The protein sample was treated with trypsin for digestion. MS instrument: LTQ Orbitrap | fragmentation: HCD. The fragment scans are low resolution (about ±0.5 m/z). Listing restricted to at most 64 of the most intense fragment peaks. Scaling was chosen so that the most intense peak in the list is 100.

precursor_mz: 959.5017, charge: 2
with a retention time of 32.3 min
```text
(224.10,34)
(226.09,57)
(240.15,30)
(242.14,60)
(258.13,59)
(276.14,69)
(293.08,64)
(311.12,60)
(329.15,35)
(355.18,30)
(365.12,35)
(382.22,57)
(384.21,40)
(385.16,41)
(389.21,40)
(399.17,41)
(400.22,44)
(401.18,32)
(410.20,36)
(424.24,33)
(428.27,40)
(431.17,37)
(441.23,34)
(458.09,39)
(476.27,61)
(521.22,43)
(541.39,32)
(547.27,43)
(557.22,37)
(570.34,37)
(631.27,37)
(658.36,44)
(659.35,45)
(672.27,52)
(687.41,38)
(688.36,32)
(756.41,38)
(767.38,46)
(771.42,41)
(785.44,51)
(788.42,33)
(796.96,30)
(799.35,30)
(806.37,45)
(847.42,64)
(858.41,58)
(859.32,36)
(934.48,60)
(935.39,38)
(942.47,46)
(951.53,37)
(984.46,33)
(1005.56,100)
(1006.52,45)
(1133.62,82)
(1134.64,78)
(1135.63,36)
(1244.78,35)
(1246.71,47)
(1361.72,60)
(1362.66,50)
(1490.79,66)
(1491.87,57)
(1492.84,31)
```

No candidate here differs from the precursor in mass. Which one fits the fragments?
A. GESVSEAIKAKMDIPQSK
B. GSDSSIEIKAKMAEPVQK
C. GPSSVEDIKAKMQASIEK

Choose C, GPSSVEDIKAKMQASIEK.

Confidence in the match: 99%
Explained peaks:
- y9, 1005.56
- y10, 1133.62
- y2, 276.14
- y13, 1490.79
- y4, 476.27
- b3, 242.14
- y12, 1361.72
- b4-18, 311.12
- y8, 934.48
- y13 13C, 1491.87
- b7, 672.27
- b8, 785.44
- y12 13C, 1362.66
- y11, 1246.71
- b8-18, 767.38
- y9 13C, 1006.52
- y7, 806.37
- y5, 547.27
- y3, 389.21
- b5, 428.27
- y8 13C, 935.39
- b6, 557.22
- b5-18, 410.20
- b4, 329.15
- b3-18, 224.10
- b10, 984.46